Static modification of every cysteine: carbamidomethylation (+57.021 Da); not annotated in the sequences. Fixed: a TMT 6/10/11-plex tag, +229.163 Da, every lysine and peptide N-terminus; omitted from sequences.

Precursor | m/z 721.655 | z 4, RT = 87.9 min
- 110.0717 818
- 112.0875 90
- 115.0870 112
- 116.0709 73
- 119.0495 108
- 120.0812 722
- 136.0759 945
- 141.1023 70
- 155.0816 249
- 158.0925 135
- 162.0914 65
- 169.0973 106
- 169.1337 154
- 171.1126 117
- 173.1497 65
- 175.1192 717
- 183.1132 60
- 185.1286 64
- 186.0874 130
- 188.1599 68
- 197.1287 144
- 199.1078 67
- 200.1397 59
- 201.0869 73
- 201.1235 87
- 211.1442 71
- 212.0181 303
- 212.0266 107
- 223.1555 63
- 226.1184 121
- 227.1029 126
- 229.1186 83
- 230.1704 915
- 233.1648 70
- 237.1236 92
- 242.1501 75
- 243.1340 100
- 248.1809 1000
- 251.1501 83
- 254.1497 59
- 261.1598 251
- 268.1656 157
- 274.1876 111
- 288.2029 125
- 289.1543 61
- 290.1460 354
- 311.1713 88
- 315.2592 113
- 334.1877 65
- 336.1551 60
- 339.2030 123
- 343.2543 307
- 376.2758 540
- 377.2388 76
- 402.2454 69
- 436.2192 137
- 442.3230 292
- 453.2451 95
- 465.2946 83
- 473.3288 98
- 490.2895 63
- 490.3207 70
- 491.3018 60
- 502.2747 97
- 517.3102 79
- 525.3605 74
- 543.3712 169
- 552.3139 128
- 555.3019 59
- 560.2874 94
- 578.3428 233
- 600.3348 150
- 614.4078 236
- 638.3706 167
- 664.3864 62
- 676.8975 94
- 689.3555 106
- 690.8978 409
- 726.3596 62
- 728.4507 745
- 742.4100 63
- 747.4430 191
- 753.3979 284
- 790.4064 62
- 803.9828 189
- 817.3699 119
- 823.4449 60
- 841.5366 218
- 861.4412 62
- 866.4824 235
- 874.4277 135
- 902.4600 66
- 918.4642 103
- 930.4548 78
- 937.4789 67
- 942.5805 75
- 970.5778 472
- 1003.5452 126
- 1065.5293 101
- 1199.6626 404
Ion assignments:
* 376.2758 = y1 +K
* 491.3018 = y2 +D
* 638.3706 = y3 +F
* 753.3979 = y4 +D
* 866.4824 = y5 +L
* 1003.5452 = y6 +H
* 502.2747 = y6++
* 1199.6626 = y8 +PV
* 600.3348 = y8++
* 742.4100 = y11++ +ANV
* 343.2543 = b1 +L
* 442.3230 = b2 +V
* 543.3712 = b3 +T
* 614.4078 = b4 +A
* 728.4507 = b5 +N
* 841.5366 = b6 +L
* 970.5778 = b7 +E
* 525.3605 = b3-H2O
* 315.2592 = a1
* 942.5805 = a7
* 155.0816 = internal PG
* 158.0925 = internal AN-CO
* 169.1337 = internal VP-CO
* 171.1126 = internal GL
* 183.1132 = internal VT-H2O
* 185.1286 = internal LA
* 186.0874 = internal AN
* 197.1287 = internal VP
* 201.1235 = internal VT
* 223.1555 = internal HL-CO
* 229.1186 = internal LD
* 242.1501 = internal GLA
* 243.1340 = internal LE
* 251.1501 = internal HL
* 268.1656 = internal PGL
* 311.1713 = internal NVP
* 334.1877 = internal PVH
* 339.2030 = internal PGLA
* 453.2451 = internal PGLAN
* 552.3139 = internal PGLANV
* 110.0717 = imm. H
* 120.0812 = imm. F
* 136.0759 = imm. Y
* 230.1704 = cleaved tag
Leading candidate: LVTANLEYPGLANVPVHLDFDK (very strong, 99%)
Formula: C128[13C]8H213N29[15N]2O37; Share of listed intensity explained: 58%; Source protein: Small ribosomal subunit protein uS4 (rpsD, Q31N52); Stretches of unproven order: Y8-L11, A12-V14, P15-V16

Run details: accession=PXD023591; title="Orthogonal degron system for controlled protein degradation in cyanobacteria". Sample organism: Synechococcus elongatus PCC 7942 = FACHB-805. Sample conditions: strain: PCC 7942; method: TMT labelling, nanoLC-MS/MS Q Exactive HF-X, HCD DDA; mixed conditions: uninduced, 2 h induced, 4 h induced degron system (3 replicates each). Protease for the digest: trypsin.